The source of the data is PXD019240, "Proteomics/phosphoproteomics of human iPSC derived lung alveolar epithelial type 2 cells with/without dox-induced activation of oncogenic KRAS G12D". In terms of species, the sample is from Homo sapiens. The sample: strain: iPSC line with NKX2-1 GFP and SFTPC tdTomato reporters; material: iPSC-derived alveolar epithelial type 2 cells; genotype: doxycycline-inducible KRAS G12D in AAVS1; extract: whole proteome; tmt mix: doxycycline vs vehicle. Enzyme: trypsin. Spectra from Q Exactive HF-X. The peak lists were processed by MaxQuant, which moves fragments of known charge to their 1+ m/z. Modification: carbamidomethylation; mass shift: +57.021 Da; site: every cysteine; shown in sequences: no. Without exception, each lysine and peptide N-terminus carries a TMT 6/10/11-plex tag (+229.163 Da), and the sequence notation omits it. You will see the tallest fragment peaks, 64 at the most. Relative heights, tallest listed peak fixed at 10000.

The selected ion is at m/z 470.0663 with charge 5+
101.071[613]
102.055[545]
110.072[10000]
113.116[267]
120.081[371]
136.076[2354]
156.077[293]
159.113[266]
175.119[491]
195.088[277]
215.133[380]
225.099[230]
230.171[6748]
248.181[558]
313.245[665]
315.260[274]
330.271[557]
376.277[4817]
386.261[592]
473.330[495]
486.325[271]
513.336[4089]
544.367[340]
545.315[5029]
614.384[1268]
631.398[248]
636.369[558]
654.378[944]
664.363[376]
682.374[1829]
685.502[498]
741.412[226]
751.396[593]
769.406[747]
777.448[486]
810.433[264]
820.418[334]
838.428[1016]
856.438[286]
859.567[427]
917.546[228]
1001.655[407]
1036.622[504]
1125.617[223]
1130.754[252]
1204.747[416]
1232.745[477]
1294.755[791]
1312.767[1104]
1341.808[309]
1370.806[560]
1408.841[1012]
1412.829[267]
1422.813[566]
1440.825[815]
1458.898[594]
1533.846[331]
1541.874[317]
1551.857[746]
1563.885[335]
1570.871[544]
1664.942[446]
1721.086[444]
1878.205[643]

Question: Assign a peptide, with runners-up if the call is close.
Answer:
- ISDHSSVKQEYTHK (prob. 99%)

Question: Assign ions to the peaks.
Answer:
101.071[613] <Q immonium>
102.055[545] <E immonium>
110.072[10000] <H immonium>
113.116[267] <?>
120.081[371] <?>
136.076[2354] <Y immonium>
156.077[293] <?>
159.113[266] <?>
175.119[491] <?>
195.088[277] <?>
215.133[380] <?>
225.099[230] <HS internal>
230.171[6748] <cleaved tag>
248.181[558] <?>
313.245[665] <?>
315.260[274] <a1>
330.271[557] <?>
376.277[4817] <y1>
386.261[592] <?>
473.330[495] <?>
486.325[271] <KQ internal>
513.336[4089] <y2>
544.367[340] <SVK internal>
545.315[5029] <b3>
614.384[1268] <y3>
631.398[248] <SSVK internal>
636.369[558] <?>
654.378[944] <a4>
664.363[376] <b4-H2O>
682.374[1829] <b4>
685.502[498] <?>
741.412[226] <a5>
751.396[593] <b5-H2O>
769.406[747] <b5>
777.448[486] <y4>
810.433[264] <?>
820.418[334] <?>
838.428[1016] <b6-H2O>
856.438[286] <b6>
859.567[427] <?>
917.546[228] <?>
1001.655[407] <?>
1036.622[504] <?>
1125.617[223] <?>
1130.754[252] <?>
1204.747[416] <?>
1232.745[477] <?>
1294.755[791] <b8-H2O>
1312.767[1104] <b8>
1341.808[309] <?>
1370.806[560] <?>
1408.841[1012] <?>
1412.829[267] <a9>
1422.813[566] <b9-H2O>
1440.825[815] <b9>
1458.898[594] <?>
1533.846[331] <?>
1541.874[317] <?>
1551.857[746] <b10-H2O>
1563.885[335] <?>
1570.871[544] <?>
1664.942[446] <y10>
1721.086[444] <?>
1878.205[643] <?>

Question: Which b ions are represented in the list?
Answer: b3, b4, b5, b6, b8 and b9.

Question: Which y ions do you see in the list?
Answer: y1, y2, y3, y4 and y10.